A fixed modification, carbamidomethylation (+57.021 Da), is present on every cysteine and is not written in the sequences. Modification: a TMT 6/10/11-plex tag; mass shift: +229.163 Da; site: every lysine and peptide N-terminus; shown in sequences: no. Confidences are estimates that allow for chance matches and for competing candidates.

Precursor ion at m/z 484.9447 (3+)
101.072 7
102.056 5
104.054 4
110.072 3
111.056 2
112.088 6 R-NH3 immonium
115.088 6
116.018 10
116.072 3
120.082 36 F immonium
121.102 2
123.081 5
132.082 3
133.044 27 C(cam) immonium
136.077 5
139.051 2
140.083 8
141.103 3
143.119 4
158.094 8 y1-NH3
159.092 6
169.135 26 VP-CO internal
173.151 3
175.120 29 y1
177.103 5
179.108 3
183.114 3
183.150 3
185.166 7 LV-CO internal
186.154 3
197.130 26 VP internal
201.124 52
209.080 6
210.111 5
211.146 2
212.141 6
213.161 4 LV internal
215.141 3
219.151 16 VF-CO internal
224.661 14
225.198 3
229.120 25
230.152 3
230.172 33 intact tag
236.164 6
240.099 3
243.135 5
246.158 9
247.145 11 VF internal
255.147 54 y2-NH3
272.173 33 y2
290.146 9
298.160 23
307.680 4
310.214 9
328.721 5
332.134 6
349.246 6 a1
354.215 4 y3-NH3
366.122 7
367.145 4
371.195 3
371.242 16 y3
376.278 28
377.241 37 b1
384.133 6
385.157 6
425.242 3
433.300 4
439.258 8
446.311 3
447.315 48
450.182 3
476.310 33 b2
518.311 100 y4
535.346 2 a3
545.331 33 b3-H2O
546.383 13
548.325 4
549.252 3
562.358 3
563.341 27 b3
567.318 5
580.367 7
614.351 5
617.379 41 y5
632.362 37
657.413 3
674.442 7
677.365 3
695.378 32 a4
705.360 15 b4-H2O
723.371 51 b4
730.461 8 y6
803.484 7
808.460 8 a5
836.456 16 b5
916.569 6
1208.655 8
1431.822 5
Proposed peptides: {"FVSCLVFVPR": "99%"}
Mods: only the fixed ones | Formula: C66[13C]4H110N15[15N]O15S | Monoisotopic mass: 1451.8162 Da | Mass error: -2.7 ppm | Share of listed intensity explained: 58% | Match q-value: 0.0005 | From protein: NAD-glutamate dehydrogenase (gudB, Q0KBX7) | Residues: 420-429 | Protein's organism: Cupriavidus necator | Observed mass: 1451.812 Da

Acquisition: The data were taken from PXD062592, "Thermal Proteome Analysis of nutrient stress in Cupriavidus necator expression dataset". Source species: Cupriavidus necator H16. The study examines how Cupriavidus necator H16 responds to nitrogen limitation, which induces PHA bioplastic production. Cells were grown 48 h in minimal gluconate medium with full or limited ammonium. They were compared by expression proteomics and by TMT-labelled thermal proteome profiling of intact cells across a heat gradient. Conditions of this sample: strain: H16; material: cells. Digest: trypsin. Mass spectrometer: Q Exactive. Note that fragments of known charge are reported as if singly charged.